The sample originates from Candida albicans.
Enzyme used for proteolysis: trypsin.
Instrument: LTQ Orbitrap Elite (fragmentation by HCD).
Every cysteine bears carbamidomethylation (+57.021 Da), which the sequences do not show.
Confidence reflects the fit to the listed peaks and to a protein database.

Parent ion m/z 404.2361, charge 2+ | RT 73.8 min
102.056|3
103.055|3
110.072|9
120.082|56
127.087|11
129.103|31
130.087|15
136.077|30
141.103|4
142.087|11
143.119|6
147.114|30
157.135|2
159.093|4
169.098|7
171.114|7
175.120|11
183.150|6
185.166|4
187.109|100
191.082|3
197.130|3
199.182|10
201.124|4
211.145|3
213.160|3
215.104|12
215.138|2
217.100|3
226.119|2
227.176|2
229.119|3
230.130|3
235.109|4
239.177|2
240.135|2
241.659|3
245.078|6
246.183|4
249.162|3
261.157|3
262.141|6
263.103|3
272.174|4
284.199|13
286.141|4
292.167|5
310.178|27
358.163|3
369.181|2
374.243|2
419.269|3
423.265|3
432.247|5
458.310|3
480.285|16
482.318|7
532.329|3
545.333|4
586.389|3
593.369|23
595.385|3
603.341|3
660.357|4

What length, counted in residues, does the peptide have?
7 residues long.

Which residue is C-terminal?
K, that is, lysine.

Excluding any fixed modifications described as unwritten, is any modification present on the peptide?
No, none to report.

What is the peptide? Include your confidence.
DVLGLYK, 99%

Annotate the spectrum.
129.10 -> y1-H2O, 130.09 -> y1-NH3, 136.08 -> immonium Y, 143.12 -> internal LG-CO, 147.11 -> y1, 171.11 -> internal LG, 185.17 -> internal VL-CO, 187.11 -> a2, 213.16 -> internal VL, 215.10 -> b2, 284.20 -> internal LGL, 292.17 -> y2-H2O, 310.18 -> y2, 423.27 -> y3, 480.29 -> y4, 593.37 -> y5

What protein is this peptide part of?
Mitochondrial import inner membrane translocase subunit TIM54 (TIM54, P48990), residues 175 to 181.

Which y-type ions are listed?
y1, y2, y3, y4 and y5.